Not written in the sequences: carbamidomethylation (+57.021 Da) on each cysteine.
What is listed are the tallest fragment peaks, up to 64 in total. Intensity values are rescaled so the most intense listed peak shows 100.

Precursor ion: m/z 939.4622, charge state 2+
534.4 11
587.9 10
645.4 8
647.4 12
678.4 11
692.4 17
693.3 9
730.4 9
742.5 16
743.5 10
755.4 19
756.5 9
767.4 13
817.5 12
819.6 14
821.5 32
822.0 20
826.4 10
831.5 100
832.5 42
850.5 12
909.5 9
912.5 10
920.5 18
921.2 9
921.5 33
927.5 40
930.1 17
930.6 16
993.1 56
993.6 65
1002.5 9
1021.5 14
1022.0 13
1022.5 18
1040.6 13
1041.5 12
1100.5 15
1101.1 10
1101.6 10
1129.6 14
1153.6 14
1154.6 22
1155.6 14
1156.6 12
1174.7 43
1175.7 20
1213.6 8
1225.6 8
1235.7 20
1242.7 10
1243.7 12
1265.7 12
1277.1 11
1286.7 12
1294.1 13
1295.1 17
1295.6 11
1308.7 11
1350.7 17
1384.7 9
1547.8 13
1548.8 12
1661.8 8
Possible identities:
- TAEILDSDVDATLDIMR	probable
Modifications: none | Elemental formula: C78H132N20O31S | Backbone bonds with an ion: 6 of 16 | Residues whose order the peaks leave open: T1-L5, D8-D10, A11-T12, D14-R17
Labelled peaks: y4 at 534.4; y5 at 647.4; b7 at 730.4; y7 at 819.6; prec-H2O²⁺ at 930.6; b12-H2O at 1213.6; y11 at 1235.7; y12 at 1350.7

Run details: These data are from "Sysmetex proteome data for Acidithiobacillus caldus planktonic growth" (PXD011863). The material is from Acidithiobacillus caldus. The sample: material: planktonic cells. Peptides were generated by digestion with trypsin. These spectra were measured on LTQ Orbitrap Elite. Fragment masses are of low resolution, good to about 0.5 m/z.